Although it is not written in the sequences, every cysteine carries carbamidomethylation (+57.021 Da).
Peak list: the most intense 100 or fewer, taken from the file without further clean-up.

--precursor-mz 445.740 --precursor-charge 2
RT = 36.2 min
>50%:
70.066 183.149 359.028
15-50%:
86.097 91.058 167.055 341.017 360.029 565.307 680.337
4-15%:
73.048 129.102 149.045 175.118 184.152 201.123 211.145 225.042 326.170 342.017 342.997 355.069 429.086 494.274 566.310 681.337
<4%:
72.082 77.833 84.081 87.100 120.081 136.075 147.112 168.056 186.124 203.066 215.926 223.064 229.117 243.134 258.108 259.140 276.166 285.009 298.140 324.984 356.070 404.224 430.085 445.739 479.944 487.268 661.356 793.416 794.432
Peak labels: 175.12 is y1 +R, 276.17 is y2 +T, 494.27 is y4 +AF, 565.31 is y5 +A, 680.34 is y6 +D, 793.42 is y7 +I, 211.15 is b2 +PI, 326.17 is b3 +D, 259.14 is y2-NH3, 183.15 is a2, 445.74 is parent++, 201.12 is int ID-CO, 229.12 is int ID, 258.11 is int DAA, 70.07 is imm P, 86.10 is imm L/I, 120.08 is imm F, 87.10 is imm L/I 13C, 184.15 is a2 13C, 566.31 is y5 13C, 681.34 is y6 13C
Suggested sequence: PIDAAFTR (99%)
Modified residues: none | Formula: C40H63N11O12 | Intensity explained: 48% | Cleavages seen: 6 of 7 | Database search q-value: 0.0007 | Taxon: Homo sapiens | Measured neutral mass: 889.465 Da | Specificity: one end was not made by the enzyme | Order not shown by the fragments: A5-F6

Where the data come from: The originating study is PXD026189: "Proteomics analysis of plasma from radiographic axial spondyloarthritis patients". The sample originates from Homo sapiens. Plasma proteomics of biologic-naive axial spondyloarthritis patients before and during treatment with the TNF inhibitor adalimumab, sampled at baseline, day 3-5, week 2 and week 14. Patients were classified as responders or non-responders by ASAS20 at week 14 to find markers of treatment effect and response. The sample: material: depleted plasma; treatment: adalimumab; clinical group: axial spondyloarthritis, responder. Enzyme used for proteolysis: trypsin. Spectrometer: Q Exactive HF.